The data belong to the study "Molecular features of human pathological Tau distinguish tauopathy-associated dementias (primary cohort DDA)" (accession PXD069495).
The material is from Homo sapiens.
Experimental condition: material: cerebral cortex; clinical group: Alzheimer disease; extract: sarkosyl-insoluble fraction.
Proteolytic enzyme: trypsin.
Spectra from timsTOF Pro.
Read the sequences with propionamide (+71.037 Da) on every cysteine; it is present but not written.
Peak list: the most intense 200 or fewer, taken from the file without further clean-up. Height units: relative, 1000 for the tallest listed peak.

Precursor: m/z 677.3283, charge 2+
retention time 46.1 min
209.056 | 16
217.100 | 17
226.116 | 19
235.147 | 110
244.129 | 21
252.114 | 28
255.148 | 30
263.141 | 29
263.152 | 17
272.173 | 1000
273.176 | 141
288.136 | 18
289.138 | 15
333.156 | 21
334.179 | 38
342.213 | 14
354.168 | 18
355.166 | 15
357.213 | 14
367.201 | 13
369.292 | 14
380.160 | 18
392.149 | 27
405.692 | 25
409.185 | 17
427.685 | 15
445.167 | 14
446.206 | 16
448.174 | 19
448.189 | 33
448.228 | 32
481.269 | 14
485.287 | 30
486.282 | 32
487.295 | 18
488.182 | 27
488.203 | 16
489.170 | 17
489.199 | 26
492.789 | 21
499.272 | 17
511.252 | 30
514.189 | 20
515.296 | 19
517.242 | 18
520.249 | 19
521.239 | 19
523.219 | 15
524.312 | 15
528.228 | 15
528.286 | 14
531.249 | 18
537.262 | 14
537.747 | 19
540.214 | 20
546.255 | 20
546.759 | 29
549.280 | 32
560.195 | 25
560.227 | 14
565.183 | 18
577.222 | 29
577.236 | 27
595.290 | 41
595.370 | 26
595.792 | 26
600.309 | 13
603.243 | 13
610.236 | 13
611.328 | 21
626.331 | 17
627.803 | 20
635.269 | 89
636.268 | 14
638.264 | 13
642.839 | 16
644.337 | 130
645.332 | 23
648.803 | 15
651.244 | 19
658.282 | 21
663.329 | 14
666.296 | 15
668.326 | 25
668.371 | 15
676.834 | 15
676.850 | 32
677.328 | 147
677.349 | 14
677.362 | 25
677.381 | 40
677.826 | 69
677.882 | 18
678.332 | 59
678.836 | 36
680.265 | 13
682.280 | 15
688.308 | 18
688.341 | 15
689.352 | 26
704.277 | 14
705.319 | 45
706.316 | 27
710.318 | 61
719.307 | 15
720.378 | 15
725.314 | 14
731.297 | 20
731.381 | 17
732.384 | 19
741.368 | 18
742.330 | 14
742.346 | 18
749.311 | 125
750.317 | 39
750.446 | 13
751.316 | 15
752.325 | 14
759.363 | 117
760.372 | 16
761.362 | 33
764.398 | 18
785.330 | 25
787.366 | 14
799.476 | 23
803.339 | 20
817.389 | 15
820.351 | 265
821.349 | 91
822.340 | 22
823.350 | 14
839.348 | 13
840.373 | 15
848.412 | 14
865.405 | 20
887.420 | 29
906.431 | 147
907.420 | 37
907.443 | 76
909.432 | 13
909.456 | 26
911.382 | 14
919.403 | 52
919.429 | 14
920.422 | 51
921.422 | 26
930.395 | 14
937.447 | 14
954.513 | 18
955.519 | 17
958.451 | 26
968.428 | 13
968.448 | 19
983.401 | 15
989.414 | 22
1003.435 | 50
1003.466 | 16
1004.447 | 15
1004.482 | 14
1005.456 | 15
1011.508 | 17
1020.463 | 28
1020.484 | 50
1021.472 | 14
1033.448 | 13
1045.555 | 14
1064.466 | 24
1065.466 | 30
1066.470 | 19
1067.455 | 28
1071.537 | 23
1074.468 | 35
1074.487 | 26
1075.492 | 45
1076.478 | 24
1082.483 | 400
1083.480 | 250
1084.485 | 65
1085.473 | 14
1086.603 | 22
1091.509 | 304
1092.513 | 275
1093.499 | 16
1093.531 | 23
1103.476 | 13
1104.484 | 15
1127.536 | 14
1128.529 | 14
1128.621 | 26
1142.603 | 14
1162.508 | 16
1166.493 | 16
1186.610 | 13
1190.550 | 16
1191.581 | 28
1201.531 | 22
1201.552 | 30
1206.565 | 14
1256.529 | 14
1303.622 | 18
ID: YVANFDEKDPR
Conf.: very strong
Modifications: none
Calculated mass: 1352.6361 Da
Precursor error: +4.4 ppm
Bonds covered: 7 of 10
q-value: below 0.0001
Observed mass: 1352.642 Da
Specificity: one end was not made by the enzyme
Order taken from the database: Y1-V2, K8-D9, P10-R11
Assignments:
a2+	235.147
int KD	244.129
y2-NH3+	255.148
b2+	263.141
y2+	272.173
y2+ iso1	273.176
int ANF	333.156
b3+	334.179
int FDE	392.149
b4+	448.228
int DEKD	488.203
y4+	515.296
y9-H2O++	537.262
y9-NH3++	537.747
y9++	546.255
b5+	595.290
y5-H2O+	626.331
y5+	644.337
parent-H2O++	668.326
parent++	677.328
b6+	710.318
y6-NH3+	742.346
y6+	759.363
y6+ iso1	760.372
b7-NH3+	822.340
b7-NH3+ iso1	823.350
b7+	839.348
y7+	906.431
y7+ iso1	907.443
y8-NH3+	1003.466
y8+	1020.484
b9-H2O+	1064.466
b9-NH3+	1065.466
b9-NH3+ iso1	1066.470
y9-NH3+	1074.487
b9+	1082.483
b9+ iso1	1083.480
b9+ iso2	1084.485
y9+	1091.509
y9+ iso1	1092.513
b10-NH3+	1162.508